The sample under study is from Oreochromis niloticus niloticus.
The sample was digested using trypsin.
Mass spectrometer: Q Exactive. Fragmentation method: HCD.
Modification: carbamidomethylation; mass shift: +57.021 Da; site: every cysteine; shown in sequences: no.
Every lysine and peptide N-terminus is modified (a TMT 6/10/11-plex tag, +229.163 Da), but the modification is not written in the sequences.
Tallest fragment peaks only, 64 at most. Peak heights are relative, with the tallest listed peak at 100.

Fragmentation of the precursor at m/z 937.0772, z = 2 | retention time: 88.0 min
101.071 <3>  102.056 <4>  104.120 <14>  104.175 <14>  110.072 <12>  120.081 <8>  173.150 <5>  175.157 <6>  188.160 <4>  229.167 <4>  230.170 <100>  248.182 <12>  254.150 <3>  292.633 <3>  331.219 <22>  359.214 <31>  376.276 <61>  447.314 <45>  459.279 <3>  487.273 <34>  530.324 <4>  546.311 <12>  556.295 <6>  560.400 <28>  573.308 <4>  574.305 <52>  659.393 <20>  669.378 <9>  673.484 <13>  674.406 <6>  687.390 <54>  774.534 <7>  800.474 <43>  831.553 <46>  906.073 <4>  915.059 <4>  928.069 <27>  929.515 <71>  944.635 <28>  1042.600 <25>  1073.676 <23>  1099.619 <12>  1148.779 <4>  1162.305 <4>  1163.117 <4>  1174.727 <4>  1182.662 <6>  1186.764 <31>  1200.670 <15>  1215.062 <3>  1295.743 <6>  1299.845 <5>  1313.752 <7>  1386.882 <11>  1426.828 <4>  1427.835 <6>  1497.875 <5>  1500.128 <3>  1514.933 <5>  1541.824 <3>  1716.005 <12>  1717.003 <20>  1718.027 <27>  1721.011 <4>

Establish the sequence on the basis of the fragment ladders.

Neutral precursor mass: 1872.140 Da, from m/z 937.0772 at charge 2+.

From a start of water plus a proton (19.018), the y ions read from the C-terminal end:
y1 376.276: +357.258 = K(+229.16)
y2 447.314: +71.038 = A
y3 560.400: +113.086 = L/I
y4 673.484: +113.084 = L/I
y5 774.534: +101.050 = T
y6 831.553: +57.019 = G
y7 944.635: +113.082 = L/I
y8 1073.676: +129.041 = E
y9 1186.764: +113.088 = L/I
y10 1299.845: +113.081 = L/I
y11 1386.882: +87.037 = S
y12 1514.933: +128.051 = Q
The whole peptide (MH+) lies 358.21 above the last y ion, matching E with the terminal +229.16

b ions in order from the N-terminus, measured from a proton (1.007):
b1 359.214: +358.207 = E with the terminal +229.16
b2 487.273: +128.059 = Q
b3 574.305: +87.032 = S
b4 687.390: +113.085 = L/I
b5 800.474: +113.084 = L/I
b6 929.515: +129.041 = E
b7 1042.600: +113.085 = L/I
b8 1099.619: +57.019 = G
b9 1200.670: +101.051 = T
b10 1313.752: +113.082 = L/I
b11 1426.828: +113.076 = L/I
b12 1497.875: +71.047 = A
Delta mass, final b ion to full peptide (MH+ minus water): 357.26 = K(+229.16)

So the match is EQSILELGTLLAK, and its mass works out to 1872.134 Da. These steps cannot tell L from I.

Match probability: 99%
Peak annotations:
| m/z | ion |
|---|---|
| 101.071 | immonium Q |
| 102.056 | immonium E |
| 230.170 | whole tag |
| 331.219 | a1 |
| 359.214 | b1 |
| 376.276 | y1 |
| 447.314 | y2 |
| 459.279 | a2 |
| 487.273 | b2 |
| 546.311 | a3 |
| 556.295 | b3-H2O |
| 560.400 | y3 |
| 574.305 | b3 |
| 659.393 | a4 |
| 669.378 | b4-H2O |
| 673.484 | y4 |
| 687.390 | b4 |
| 774.534 | y5 |
| 800.474 | b5 |
| 831.553 | y6 |
| 928.069 | precursor-H2O++ |
| 929.515 | b6 |
| 944.635 | y7 |
| 1042.600 | b7 |
| 1073.676 | y8 |
| 1099.619 | b8 |
| 1182.662 | b9-H2O |
| 1186.764 | y9 |
| 1200.670 | b9 |
| 1295.743 | b10-H2O |
| 1299.845 | y10 |
| 1313.752 | b10 |
| 1386.882 | y11 |
| 1426.828 | b11 |
| 1427.835 | b11 isotope |
| 1497.875 | b12 |
| 1514.933 | y12 |